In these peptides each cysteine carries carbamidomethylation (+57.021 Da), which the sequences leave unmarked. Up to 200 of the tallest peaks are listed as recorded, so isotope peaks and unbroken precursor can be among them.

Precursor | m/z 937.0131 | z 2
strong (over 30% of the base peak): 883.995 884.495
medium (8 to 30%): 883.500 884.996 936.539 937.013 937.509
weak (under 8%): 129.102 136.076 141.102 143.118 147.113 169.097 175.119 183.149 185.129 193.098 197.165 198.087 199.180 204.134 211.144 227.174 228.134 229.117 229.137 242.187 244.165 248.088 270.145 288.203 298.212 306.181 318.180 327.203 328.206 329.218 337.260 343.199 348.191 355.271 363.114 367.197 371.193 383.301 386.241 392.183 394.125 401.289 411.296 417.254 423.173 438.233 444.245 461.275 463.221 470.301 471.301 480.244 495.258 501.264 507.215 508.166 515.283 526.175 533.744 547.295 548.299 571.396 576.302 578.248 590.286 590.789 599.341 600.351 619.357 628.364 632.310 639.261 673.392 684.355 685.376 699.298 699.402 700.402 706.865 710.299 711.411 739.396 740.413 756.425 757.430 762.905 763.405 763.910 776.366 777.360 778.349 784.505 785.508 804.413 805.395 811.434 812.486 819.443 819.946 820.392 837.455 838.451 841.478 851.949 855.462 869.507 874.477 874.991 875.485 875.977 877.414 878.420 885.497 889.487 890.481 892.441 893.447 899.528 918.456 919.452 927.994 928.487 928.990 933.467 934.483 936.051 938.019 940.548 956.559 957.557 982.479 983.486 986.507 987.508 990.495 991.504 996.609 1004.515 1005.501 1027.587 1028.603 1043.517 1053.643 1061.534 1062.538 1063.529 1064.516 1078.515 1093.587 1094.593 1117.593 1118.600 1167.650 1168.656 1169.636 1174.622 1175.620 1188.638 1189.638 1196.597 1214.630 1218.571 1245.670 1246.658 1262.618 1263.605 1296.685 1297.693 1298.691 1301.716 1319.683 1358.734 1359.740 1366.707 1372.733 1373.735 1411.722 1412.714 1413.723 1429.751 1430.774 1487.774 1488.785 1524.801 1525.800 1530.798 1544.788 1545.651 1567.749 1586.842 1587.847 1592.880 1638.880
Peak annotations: no assignments
Matches: no reliable match
Precursor neutral mass: 1872.012 Da

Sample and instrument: Peptides were produced with trypsin as the protease. MS instrument: Q Exactive | fragmentation: HCD.